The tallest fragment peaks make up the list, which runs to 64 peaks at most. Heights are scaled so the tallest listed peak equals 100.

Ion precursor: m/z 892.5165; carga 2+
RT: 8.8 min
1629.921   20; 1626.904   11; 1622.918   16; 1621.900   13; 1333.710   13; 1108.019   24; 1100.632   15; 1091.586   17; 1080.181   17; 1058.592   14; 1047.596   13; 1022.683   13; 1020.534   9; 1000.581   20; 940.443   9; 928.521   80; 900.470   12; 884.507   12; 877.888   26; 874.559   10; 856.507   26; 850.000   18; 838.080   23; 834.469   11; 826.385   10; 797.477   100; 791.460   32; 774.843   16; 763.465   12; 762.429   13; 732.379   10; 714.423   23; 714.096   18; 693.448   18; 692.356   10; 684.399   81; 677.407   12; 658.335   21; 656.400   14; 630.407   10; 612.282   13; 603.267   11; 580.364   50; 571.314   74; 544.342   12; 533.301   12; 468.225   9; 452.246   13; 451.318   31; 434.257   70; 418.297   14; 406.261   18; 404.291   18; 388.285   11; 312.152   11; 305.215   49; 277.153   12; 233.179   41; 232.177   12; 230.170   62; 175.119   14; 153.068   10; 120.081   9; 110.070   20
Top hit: (tmtpro)-EHLLMYLEK(tmtpro)
Match probability: 0.99
Elemental formula: C70[13C]14H136N14[15N]4O21S
Theoretical neutral mass: 1783.0199 Da
Share of listed intensity explained: 48%
Bond coverage: 8 of 8
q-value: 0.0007
Protein match: Tropomodulin-2 (TMOD2, Q9NZR1)
Location: 67-75
Organism: Homo sapiens
Precursor neutral mass: 1783.018 Da
Residues the ladder does not order: none
Assigned peaks: {"110.07": "Imm-H", "277.15": "int. YL", "305.22": "cleaved tag", "406.26": "a1", "434.26": "b1", "451.32": "y1", "571.31": "b2", "580.36": "y2", "656.40": "a3", "684.40": "b3", "693.45": "y3", "797.48": "b4", "856.51": "y4", "928.52": "b5", "1091.59": "b6", "1100.63": "y6", "1333.71": "b8"}

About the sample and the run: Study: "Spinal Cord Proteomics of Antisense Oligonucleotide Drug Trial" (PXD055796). Biological source: Homo sapiens. Urea lysis, LysC/trypsin digestion, HLB desalting, TMT labelling with a pooled internal standard per batch, high-pH reversed-phase offline fractionation, nano C18 180-min gradient, data-dependent HCD MS/MS on Orbitrap Astral. Conditions of this sample: run type: fraction series; material: spinal cord tissue; extract: high-pH reversed-phase peptide fraction; fraction: 06. The proteins had been digested by trypsin. Note that the data were acquired on Orbitrap Astral with HCD fragmentation.